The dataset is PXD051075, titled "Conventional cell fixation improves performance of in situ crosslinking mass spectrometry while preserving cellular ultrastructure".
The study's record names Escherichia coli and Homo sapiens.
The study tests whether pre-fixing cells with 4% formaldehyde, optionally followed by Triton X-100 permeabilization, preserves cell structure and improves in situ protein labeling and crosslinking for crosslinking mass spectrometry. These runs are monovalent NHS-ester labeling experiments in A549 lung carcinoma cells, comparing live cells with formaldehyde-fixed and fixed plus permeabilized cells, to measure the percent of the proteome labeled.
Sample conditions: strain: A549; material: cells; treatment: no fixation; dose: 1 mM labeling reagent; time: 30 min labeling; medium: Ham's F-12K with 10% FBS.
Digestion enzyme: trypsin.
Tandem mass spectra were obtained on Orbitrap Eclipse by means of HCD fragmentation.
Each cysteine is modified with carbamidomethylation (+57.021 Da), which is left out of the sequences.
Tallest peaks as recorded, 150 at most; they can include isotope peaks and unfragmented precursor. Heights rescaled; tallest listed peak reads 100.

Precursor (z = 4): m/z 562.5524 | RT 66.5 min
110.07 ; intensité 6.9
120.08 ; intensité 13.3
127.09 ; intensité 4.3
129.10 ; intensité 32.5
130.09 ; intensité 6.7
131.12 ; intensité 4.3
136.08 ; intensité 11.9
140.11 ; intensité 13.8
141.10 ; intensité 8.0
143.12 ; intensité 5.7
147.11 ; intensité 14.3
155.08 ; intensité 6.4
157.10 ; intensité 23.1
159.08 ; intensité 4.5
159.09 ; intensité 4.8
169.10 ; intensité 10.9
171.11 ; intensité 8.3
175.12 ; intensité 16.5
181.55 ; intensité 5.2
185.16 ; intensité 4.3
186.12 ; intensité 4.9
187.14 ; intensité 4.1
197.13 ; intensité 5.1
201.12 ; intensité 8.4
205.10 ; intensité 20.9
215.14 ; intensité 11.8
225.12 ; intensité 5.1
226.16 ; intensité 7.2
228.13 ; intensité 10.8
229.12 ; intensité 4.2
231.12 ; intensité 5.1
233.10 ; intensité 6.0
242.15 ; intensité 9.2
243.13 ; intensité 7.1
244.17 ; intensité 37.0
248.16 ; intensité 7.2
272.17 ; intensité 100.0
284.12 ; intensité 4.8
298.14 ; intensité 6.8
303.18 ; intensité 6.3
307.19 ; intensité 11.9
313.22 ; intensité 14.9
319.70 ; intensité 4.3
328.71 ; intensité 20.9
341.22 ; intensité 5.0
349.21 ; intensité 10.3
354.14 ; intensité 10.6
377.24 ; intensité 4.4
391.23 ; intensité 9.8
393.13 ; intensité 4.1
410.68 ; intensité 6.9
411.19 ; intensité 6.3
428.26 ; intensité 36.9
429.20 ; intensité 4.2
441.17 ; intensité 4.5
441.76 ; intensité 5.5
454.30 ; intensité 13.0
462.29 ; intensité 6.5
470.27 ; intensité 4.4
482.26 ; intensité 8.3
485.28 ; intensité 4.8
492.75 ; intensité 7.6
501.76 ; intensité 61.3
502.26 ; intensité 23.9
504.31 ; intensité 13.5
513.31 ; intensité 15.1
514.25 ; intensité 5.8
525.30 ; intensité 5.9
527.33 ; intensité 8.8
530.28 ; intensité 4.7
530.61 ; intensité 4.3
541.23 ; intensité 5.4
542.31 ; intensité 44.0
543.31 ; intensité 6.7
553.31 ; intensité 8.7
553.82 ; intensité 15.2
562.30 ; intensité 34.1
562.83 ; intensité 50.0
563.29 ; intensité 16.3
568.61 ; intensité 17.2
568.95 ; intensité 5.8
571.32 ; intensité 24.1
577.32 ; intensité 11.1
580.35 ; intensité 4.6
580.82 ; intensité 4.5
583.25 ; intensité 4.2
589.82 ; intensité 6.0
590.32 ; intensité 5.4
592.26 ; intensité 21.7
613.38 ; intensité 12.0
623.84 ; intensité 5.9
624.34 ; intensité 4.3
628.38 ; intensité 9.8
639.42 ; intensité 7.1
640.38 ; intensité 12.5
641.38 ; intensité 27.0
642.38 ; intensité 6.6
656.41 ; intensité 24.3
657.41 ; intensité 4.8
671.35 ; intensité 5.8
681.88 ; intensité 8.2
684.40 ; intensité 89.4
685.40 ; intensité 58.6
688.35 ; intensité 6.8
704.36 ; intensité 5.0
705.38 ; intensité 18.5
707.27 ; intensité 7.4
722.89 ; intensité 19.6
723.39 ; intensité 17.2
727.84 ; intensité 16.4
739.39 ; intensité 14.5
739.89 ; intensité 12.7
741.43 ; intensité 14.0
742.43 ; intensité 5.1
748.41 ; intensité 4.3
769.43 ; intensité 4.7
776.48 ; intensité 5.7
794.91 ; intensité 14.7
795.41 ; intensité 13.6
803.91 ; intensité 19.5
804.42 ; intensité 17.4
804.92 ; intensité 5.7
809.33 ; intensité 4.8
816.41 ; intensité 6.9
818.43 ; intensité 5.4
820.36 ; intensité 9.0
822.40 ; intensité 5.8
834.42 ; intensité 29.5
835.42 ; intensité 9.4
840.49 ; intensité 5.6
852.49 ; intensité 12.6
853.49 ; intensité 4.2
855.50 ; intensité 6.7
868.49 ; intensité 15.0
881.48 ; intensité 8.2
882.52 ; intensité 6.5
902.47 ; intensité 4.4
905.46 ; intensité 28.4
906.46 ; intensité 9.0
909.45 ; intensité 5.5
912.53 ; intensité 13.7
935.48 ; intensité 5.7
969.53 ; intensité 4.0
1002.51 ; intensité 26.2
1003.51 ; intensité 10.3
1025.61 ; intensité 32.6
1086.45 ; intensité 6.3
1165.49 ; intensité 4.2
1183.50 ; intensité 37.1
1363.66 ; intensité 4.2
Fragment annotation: y1 +K (147.11); y2 +P (244.17); y4 +PL (454.30); y6 +GK (639.42); y7 +H (776.48); y9²⁺ +SW (525.30); y10²⁺ +E (589.82); y11²⁺ +K(prop) (681.88); y12²⁺ +D (739.39); y13²⁺ +E (803.91); b5 (485.28); b6 +G (542.31); b7 +V (641.38); y1-H2O (129.10); y1-NH3 (130.09); y2-H2O (226.16); y10-H2O²⁺ (580.82); y13-H2O²⁺ (794.91); a7 (613.38); H immonium (110.07); W immonium (159.09); b6 13C (543.31); y10²⁺ 13C (590.32); b7 13C (642.38); y12²⁺ 13C (739.89); y13-H2O²⁺ 13C (795.41); y13²⁺ 13C (804.42); y13²⁺ 13C2 (804.92)
Suggested sequence: GRGITGVEDK(prop)ESWHGKPLPK (0.90)
Modifications: propionylation on K10
Molecular formula: C100H159N29O30
Share of listed intensity explained: 19%
Backbone bonds with an ion: 12 of 19
Protein's organism: Homo sapiens